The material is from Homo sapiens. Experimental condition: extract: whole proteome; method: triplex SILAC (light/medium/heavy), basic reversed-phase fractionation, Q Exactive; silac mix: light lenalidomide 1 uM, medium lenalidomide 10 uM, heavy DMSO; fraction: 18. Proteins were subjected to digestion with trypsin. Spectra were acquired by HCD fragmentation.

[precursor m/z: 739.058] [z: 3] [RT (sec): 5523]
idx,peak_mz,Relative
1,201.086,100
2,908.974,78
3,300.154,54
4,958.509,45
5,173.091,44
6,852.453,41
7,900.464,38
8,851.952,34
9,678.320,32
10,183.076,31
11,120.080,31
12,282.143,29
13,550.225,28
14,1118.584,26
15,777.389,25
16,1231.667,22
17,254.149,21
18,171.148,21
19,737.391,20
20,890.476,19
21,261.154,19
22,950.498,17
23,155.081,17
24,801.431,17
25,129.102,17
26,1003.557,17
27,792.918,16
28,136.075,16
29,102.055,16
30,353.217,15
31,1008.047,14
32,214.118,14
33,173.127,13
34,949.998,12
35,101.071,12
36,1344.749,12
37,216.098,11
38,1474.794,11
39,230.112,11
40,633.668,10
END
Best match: EAVVNTQELLDLLVKC(+57.02)ENK
Confidence: 99%
Alternatives: n/a
Mods: carbamidomethylation on C16 | Formula: C95H163N25O33S | Matched intensity: 83% | Bonds covered: 14 of 18 | Protein match: Pre-mRNA-processing-splicing factor 8 (PRPF8, Q6P2Q9) | Location: 1276-1294 | Stretches of unproven order: E1-A2, Q7-E8, C16-E17, N18-K19
Annotated peaks: 201.086 -> b2; 908.974 -> y15(2+); 300.154 -> b3; 958.509 -> y16(2+); 173.091 -> a2; 852.453 -> y14(2+) M+1; 900.464 -> y15-NH3(2+); 851.952 -> y14(2+); 678.320 -> y5; 183.076 -> b2-H2O; 282.143 -> b3-H2O; 550.225 -> y4; 1118.584 -> y9; 777.389 -> y6; 1231.667 -> y10; 890.476 -> y7; 261.154 -> y2; 950.498 -> y16-NH3(2+) M+1; 801.431 -> y13(2+); 129.102 -> y1-H2O; 1003.557 -> y8; 792.918 -> y13-NH3(2+); 102.055 -> a1; 1008.047 -> y17(2+); 214.118 -> int VN; 949.998 -> y16-NH3(2+); 101.071 -> imm Q; 1344.749 -> y11; 216.098 -> int NT; 230.112 -> int TQ